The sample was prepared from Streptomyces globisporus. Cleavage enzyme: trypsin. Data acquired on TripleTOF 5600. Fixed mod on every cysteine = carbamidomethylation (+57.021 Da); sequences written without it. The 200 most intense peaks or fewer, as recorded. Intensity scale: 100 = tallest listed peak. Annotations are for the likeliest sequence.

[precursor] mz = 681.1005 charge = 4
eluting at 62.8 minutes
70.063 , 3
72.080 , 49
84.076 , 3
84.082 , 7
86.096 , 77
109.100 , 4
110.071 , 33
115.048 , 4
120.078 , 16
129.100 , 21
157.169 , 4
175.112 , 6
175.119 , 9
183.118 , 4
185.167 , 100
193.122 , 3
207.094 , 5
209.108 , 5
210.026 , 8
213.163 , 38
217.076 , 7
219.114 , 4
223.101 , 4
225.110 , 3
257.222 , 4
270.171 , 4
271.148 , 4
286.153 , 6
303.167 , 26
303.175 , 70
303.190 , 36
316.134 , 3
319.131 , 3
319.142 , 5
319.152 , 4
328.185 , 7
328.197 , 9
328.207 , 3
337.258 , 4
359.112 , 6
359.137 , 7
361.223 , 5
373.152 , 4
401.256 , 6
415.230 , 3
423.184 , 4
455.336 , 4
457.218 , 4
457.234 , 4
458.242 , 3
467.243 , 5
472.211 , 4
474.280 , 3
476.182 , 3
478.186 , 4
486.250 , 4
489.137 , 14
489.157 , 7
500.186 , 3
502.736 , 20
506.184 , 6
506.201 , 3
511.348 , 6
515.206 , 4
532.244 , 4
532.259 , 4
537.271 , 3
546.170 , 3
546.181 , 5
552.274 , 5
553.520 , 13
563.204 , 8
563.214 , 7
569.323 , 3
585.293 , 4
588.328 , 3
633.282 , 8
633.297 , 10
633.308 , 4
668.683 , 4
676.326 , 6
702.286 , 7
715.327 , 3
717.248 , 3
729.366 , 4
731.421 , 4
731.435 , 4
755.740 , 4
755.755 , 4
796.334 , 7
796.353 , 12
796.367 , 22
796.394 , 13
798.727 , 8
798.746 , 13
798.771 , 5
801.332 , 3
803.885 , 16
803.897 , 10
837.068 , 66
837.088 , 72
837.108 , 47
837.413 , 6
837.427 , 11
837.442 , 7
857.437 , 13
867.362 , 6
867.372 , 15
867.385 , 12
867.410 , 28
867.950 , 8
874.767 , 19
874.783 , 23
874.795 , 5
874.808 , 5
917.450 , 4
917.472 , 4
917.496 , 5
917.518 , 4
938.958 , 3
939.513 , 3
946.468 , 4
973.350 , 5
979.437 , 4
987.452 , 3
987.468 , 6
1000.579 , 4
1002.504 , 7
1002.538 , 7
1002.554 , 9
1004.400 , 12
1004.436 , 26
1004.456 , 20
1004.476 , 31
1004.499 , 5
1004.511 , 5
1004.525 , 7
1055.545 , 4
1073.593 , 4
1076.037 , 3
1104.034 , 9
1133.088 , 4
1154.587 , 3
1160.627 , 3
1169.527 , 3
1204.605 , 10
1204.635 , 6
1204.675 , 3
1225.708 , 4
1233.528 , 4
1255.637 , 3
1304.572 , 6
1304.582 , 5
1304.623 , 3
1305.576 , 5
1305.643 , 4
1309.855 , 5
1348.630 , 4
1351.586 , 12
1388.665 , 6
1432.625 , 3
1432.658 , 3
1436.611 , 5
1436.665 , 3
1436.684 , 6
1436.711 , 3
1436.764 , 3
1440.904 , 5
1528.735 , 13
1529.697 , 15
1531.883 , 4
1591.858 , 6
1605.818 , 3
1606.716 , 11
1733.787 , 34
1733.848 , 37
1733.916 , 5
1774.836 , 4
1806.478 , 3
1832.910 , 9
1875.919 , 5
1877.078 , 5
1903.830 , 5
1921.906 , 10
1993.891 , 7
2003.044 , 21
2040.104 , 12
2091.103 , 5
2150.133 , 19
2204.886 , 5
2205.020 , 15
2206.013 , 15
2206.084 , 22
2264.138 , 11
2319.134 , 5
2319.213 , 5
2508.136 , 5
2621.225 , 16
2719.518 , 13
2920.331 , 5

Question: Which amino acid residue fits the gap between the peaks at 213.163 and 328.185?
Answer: A difference of 115.022 is observed; it matches aspartate (D), residue mass 115.027.

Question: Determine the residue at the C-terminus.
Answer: The residue is arginine (R).

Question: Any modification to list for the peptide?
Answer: No reportable modification.

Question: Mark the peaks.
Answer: 175.119 (y1) | 303.175 (y2) | 532.244 (y4) | 633.297 (y5) | 796.353 (y6) | 867.385 (y7) | 1004.456 (y8) | 502.736 (y8^2) | 552.274 (y9^2) | 1305.643 (y11) | 1436.684 (y12) | 803.885 (y14^2) | 867.950 (y15^2) | 917.472 (y16^2) | 1002.504 (y18^2) | 668.683 (y18^3) | 1076.037 (y19^2) | 1133.088 (y20^2) | 798.727 (y21^3) | 837.068 (y22^3) | 874.767 (y23^3) | 213.163 (b2) | 328.185 (b3) | 457.234 (b4) | 286.153 (y2-17) | 185.167 (a2) | 319.142 (int. NFG) | 506.184 (int. DENF) | 72.080 (imm. V) | 84.082 (imm. K-17) | 86.096 (imm. L/I) | 110.071 (imm. H) | 120.078 (imm. F)

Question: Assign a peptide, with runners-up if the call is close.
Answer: VLDENFGIVKGLMTTVHAYTNDQR [99%]

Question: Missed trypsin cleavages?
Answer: 1, on the C-terminal side of K10.

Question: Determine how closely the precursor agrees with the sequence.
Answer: The computed m/z is 681.0971; the error is therefore +5.0 ppm.

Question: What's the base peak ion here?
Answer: The ion a2 accounts for m/z 185.167: the first 2 residues (VL), charge 1+, minus CO.

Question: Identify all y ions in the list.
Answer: y1, y2, y4, y5, y6, y7, y8, y9, y11, y12, y14, y15, y16, y18, y19, y20, y21, y22 and y23.